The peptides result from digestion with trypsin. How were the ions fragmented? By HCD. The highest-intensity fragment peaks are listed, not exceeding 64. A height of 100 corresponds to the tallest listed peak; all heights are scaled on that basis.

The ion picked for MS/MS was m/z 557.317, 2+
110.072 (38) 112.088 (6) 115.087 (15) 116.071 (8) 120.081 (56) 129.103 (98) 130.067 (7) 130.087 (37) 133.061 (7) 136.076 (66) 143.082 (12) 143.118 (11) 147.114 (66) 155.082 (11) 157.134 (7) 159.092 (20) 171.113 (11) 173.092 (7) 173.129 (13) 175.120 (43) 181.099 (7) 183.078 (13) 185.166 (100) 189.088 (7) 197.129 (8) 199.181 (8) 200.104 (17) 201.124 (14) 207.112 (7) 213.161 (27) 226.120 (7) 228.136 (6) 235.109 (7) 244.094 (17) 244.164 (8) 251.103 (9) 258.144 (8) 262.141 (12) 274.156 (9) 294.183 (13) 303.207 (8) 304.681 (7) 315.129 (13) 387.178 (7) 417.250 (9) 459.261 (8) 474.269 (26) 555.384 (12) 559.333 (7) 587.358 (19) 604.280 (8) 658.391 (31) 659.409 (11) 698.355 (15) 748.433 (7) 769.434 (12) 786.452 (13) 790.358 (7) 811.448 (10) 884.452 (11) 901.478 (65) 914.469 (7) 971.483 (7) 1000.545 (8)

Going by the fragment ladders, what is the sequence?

Precursor at m/z 557.317 and 2+, hence neutral mass 1112.619 Da.

From the C-terminus, the y series, with water plus one proton (19.018) as its origin:
y1 147.114: +128.096 = K
y? 303.207: +156.093 = a gap consistent with R, or G + V
y? 417.250: +114.043 = N
y? 474.269: +57.019 = G
y? 587.358: +113.089 = L/I
y? 658.391: +71.033 = A
y? 786.452: +128.061 = Q
y? 901.478: +115.026 = D
y? 1000.545: +99.067 = V
Gap between the last y ion and the whole peptide (MH+): 113.08 = L/I

So far the sequence reads LVDQALGN[156.093 Da]K, with masses in place of the unread parts. L stands for leucine or isoleucine, which have the same mass.

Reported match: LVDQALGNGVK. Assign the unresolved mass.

The gap of 156.093 is GV, calculated 156.090.
The peptide's calculated mass is 1112.619 Da.

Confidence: 0.99
Peak annotations: 147.11 is y1 +K; 303.21 is y3 +GV; 417.25 is y4 +N; 474.27 is y5 +G; 587.36 is y6 +L; 294.18 is y6(2+); 658.39 is y7 +A; 786.45 is y8 +Q; 901.48 is y9 +D; 1000.55 is y10 +V; 213.16 is b2 +LV; 129.10 is y1-H2O; 130.09 is y1-NH3; 769.43 is y8-NH3; 884.45 is y9-NH3; 185.17 is a2; 315.13 is internal DQA